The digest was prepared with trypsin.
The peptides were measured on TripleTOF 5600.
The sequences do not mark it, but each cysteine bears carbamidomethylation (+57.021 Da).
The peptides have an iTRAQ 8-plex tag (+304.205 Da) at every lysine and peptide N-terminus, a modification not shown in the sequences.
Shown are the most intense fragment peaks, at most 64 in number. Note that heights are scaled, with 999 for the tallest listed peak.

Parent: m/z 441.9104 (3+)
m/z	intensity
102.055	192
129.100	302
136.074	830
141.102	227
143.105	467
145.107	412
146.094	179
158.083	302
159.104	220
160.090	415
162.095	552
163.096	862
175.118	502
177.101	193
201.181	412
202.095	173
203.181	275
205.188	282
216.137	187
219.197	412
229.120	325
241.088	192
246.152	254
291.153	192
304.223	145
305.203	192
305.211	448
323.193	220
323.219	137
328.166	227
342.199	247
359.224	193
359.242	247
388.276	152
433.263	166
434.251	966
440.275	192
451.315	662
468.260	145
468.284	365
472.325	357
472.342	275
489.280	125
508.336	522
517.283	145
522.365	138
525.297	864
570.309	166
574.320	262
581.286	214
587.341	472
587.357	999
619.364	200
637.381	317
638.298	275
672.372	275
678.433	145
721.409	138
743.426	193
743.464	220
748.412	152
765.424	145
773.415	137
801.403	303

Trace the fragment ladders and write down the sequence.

In neutral form, the 3+ precursor at m/z 441.9104 has a mass of 1322.709 Da.

y ladder from the C-terminus, baseline water + proton = 19.018:
y1 175.118: +156.100 = R
y2 246.152: +71.034 = A
y3 359.242: +113.090 = L/I
y4 472.325: +113.083 = L/I
y5 587.357: +115.032 = D
Between the last y ion and the whole peptide (MH+): 736.36 = a gap that this step does not resolve

b series, read from the N-terminus, beginning at a proton (1.007):
b1 434.251: +433.244 = E with the terminal +304.21
b2 581.286: +147.035 = M(+15.99)

b 581.286 plus y 587.357 differs from the neutral mass plus two protons by 156.08 = possibly G + V (order not shown)

Partial sequence: EM[Oxidation](156.08 Da)DLLAR. L stands for leucine or isoleucine, which have the same mass.

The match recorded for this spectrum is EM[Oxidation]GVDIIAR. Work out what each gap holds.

156.08 Da is GV, whose residues add up to 156.090.
The whole peptide comes to 1322.717 Da, against 1322.709 measured.

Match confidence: 99%
Interpreted peaks: imm(E) (102.055), y1 (175.118), y2 (246.152), tag ion (305.211), y3 (359.242), b1 (434.251), y4 (472.325), b2 (581.286), y5 (587.357)